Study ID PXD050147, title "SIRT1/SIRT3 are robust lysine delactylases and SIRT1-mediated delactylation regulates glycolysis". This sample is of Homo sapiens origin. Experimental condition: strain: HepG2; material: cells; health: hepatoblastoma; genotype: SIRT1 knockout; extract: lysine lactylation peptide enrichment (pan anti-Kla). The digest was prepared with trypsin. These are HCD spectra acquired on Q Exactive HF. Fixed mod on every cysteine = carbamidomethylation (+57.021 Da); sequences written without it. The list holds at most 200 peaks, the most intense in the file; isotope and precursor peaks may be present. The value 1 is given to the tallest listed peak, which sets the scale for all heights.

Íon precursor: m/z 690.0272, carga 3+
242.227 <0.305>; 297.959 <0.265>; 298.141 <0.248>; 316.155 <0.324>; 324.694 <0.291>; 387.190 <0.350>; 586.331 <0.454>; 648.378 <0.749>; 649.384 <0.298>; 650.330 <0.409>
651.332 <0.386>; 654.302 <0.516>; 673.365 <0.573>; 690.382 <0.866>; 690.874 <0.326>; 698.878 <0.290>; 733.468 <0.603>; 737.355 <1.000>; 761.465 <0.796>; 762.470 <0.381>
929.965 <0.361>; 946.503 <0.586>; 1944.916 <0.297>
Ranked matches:
- LPSRPPLPGSGGSQSGAK[+72.0211]M[+15.9949]R (40%)
- none of these (60%)
Observed mass: 2067.060 Da
Annotated peaks: 324.694 [b6 2+], 586.331 [y5-CH4SO], 648.378 [b6], 649.384 [b6 isotope], 650.330 [y5], 654.302 [y13 2+], 673.365 [y6-CH4SO], 733.468 [a7], 737.355 [y6], 761.465 [b7], 762.470 [b7 isotope]